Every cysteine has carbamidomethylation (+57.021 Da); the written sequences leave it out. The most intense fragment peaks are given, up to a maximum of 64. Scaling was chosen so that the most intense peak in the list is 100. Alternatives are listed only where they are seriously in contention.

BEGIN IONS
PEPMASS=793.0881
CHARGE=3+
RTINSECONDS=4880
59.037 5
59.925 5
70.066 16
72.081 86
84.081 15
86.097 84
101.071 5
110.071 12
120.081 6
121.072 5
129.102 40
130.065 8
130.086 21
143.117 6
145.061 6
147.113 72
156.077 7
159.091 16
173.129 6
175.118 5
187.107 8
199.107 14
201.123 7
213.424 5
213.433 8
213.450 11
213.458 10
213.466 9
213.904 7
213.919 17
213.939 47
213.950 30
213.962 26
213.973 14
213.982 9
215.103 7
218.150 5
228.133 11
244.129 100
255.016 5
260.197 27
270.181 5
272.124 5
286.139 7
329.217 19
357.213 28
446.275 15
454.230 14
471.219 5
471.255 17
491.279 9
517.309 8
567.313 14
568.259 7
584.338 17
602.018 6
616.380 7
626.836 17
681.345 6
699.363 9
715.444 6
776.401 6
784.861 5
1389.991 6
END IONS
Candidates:
  SGVINLDKPSNPSSHEVVAWLK: 99%
Modifications: none | Molecular formula: C106H169N29O33 | Error: -0.5 ppm | Share of listed intensity explained: 67% | Cleavages seen: 14 of 21 | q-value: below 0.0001 | Species: Cryptococcus neoformans | Neutral mass: 2376.242 Da | Residues the ladder does not order: S1-G2, K8-N11, P12-S14, H15-E16
Ion assignments: b3 at 244.129; Imm-V at 72.081; Imm-L/I at 86.097; y1 at 147.113; y1-H2O at 129.102; b4 at 357.213; y2 at 260.197; y1-NH3 at 130.086; a4 at 329.217; b6 at 584.338; b5 at 471.255; y11++ at 626.836; Imm-W at 159.091; Imm-P at 70.066; y3 at 446.275; Imm-K-NH3 at 84.081; b5-NH3 at 454.230; b6-NH3 at 567.313; Imm-H at 110.071; int. IN at 228.133; b7 at 699.363; y8++ at 491.279; y4 at 517.309; y5 at 616.380; y6 at 715.444; b2 at 145.061; int. GVI at 270.181; int. PSS at 272.124

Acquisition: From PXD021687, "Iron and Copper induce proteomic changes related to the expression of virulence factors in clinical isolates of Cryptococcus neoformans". In terms of species, the sample is from Cryptococcus neoformans VNI. Recorded for this sample: strain: clinical isolate 2807 (VNI); material: cytoplasmic protein extract of yeast cells; medium: minimal medium. Peptides were produced with trypsin as the protease. MS used: Q Exactive HF.